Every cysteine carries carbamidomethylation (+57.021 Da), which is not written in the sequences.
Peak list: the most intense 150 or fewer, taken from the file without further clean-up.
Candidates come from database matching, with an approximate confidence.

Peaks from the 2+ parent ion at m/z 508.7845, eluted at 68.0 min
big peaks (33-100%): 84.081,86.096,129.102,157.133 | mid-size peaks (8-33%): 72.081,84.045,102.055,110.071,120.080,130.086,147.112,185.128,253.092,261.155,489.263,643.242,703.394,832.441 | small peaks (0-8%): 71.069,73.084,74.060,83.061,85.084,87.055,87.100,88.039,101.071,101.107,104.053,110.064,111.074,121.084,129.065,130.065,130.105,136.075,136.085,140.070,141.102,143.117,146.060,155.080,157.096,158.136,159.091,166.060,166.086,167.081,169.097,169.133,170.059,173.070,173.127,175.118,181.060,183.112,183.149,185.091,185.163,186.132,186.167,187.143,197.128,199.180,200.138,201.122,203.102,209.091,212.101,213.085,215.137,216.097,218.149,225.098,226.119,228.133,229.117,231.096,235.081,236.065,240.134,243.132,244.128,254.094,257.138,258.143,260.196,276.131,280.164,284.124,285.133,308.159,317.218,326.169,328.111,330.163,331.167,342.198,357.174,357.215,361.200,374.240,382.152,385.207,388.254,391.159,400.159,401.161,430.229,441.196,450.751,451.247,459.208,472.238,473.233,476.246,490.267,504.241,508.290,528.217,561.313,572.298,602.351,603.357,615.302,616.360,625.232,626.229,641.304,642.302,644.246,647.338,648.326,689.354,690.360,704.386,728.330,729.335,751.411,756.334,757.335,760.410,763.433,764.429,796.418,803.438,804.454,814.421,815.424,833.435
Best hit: ALETLDLNK, 98%
PTMs: none
Calculated mass: 1015.5550 Da
Precursor mass error: -0.5 ppm
Explained intensity: 61%
Cleavages seen: 7 of 8
Measured neutral mass: 1015.554 Da
Order taken from the database: A1-L2
Peak annotations: 86.096: imm. L/I; 157.133: a_2; 129.102: y_1-H2O; 84.081: imm. K-NH3; 147.112: y_1; 185.128: b_2; 130.086: y_1-NH3; 261.155: y_2; 832.441: y_7; 703.394: y_6; 84.045: imm. E-H2O; 489.263: y_4; 102.055: imm. E; 374.240: y_3; 213.085: ET-H2O internal; 201.122: LD-CO internal; 244.128: y_2-NH3; 330.163: TLD internal; 814.421: y_7-H2O; 229.117: LD internal; 215.137: TL internal; 243.132: LE internal; 87.100: imm. L/I isotope; 88.039: imm. D; 602.351: y_5; 459.208: ETLD internal; 87.055: imm. N; 74.060: imm. T; 158.136: a_2 isotope; 85.084: imm. K-NH3 isotope; 200.138: LN-CO internal; 187.143: TL-CO internal; 490.267: y_4 isotope; 228.133: LN internal; 197.128: TL-H2O internal; 815.424: y_7-H2O isotope; 231.096: ET internal; 603.357: y_5 isotope; 357.215: y_3-NH3; 130.105: y_1-H2O isotope; 186.132: b_2 isotope; 203.102: ET-CO internal; 342.198: LDL internal; 472.238: y_4-NH3; 331.167: TLD internal isotope; 101.107: imm. K
Probable co-eluting peptide: DHFQDILK (2+), giving 253.092: b_2; 260.196: y_2; 400.159: b_3; 528.217: b_4; 616.360: y_5; 643.242: b_5; 763.433: y_6

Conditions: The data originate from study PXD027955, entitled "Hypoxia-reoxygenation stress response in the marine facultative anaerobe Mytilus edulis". Organism: Mytilus edulis. Recorded for this sample: material: digestive gland mitochondria; extract: phosphoprotein enrichment; treatment: hypoxia-reoxygenation (10 min anoxia, 15 min reoxygenation). Protease used: trypsin. For these measurements the instrument was Q Exactive.